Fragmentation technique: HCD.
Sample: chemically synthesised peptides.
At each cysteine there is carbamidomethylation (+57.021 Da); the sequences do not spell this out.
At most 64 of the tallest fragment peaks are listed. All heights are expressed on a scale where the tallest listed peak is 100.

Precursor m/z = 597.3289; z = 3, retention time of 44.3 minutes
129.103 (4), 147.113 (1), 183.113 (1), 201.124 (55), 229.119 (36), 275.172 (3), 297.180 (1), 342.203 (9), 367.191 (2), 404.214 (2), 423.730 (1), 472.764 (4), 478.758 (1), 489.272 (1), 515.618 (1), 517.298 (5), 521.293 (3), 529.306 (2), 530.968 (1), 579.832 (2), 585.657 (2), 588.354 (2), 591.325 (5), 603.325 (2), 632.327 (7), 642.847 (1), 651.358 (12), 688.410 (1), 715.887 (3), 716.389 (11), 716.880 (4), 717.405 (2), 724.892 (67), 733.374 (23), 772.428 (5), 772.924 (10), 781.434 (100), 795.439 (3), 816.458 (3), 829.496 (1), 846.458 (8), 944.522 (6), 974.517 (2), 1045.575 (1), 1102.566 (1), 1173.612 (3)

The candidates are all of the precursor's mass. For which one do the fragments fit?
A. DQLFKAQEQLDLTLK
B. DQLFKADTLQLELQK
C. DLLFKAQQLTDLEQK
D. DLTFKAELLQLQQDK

C: DLLFKAQQLTDLEQK.

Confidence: high
Ions assigned: y1-H2O+ = 129.10, y1+ = 147.11, a2+ = 201.12, b2+ = 229.12, y2+ = 275.17, b3+ = 342.20, y6++ = 367.19, y3+ = 404.21, y7++ = 423.73, b8++ = 472.76, y8-H2O++ = 478.76, b4+ = 489.27, y4+ = 517.30, y13+++ = 521.29, b9++ = 529.31, b10++ = 579.83, precursor-H2O+++ = 591.33, y5+ = 632.33, y11-NH3++ = 642.85, y11++ = 651.36, b6+ = 688.41, y12-H2O++ = 715.89, y12++ = 724.89, y6+ = 733.37, y13-H2O++ = 772.43, y13-NH3++ = 772.92, y13++ = 781.43, b7+ = 816.46, y7+ = 846.46, b8+ = 944.52, y8+ = 974.52, y9+ = 1102.57, y10+ = 1173.61